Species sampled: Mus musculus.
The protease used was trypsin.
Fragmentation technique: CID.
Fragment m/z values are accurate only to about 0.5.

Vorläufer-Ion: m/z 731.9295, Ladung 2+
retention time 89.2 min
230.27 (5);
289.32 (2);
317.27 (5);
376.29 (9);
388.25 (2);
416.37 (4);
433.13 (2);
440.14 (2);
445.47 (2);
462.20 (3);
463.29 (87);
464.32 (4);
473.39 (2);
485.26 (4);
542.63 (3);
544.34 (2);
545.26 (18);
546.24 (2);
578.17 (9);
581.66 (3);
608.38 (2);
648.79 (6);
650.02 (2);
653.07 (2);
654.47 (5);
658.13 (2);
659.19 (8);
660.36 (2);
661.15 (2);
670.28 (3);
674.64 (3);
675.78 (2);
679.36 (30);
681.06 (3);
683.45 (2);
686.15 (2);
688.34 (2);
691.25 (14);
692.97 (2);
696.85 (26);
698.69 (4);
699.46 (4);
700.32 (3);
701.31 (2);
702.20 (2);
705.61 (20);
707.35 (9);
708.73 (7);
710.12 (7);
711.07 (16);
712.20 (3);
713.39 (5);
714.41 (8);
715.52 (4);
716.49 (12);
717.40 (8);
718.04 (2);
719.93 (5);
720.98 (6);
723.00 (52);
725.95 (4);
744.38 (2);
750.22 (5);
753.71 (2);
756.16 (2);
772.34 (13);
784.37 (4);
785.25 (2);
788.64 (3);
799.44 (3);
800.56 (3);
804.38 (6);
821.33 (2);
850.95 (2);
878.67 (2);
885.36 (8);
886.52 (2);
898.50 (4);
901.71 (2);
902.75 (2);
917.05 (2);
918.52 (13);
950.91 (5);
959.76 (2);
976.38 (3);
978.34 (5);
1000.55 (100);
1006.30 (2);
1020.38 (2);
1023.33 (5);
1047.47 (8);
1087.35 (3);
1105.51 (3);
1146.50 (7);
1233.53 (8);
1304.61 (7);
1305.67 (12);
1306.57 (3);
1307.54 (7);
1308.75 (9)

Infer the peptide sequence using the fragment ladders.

Given a precursor m/z of 731.9295 and a charge of 2+, the neutral mass equals 1461.844 Da.

y-ion series, C-terminus onward, starting at 19.018 (water plus a proton):
y1 376.29: +357.27 = K(+229.16)
y2 463.29: +87.00 = S
y3 578.17: +114.88 = D
y4 691.25: +113.08 = L/I
y5 804.38: +113.13 = L/I
y6 918.52: +114.14 = N
y7 1047.47: +128.95 = E
y8 1146.50: +99.03 = V
The gap from the last y ion to the whole peptide (MH+) is 316.35, which corresponds to S with the terminal +229.16

Stepping through the b ions from the N-terminus, beginning from a proton (1.007):
b1 317.27: +316.26 = S with the terminal +229.16
b2 416.37: +99.10 = V
b3 545.26: +128.89 = E
b4 659.19: +113.93 = N
b5 772.34: +113.15 = L/I
b6 885.36: +113.02 = L/I
b7 1000.55: +115.19 = D
b8 1087.35: +86.80 = S
Delta mass, final b ion to full peptide (MH+ minus water): 357.49 = K(+229.16)

The spectrum is assigned to (+229.16)-SVENLLDSK(+229.16), calculated mass 1461.844 Da. Telling L from I takes more than these masses.

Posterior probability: 0.99
Identified fragments: 317.27 b1; 376.29 y1; 388.25 a2; 416.37 b2; 463.29 y2; 464.32 y2 M+1; 545.26 b3; 546.24 b3 M+1; 578.17 y3; 659.19 b4; 660.36 b4 M+1; 691.25 y4; 723.00 precursor-H2O++; 772.34 b5; 804.38 y5; 885.36 b6; 886.52 b6 M+1; 918.52 y6; 1000.55 b7; 1047.47 y7; 1087.35 b8; 1146.50 y8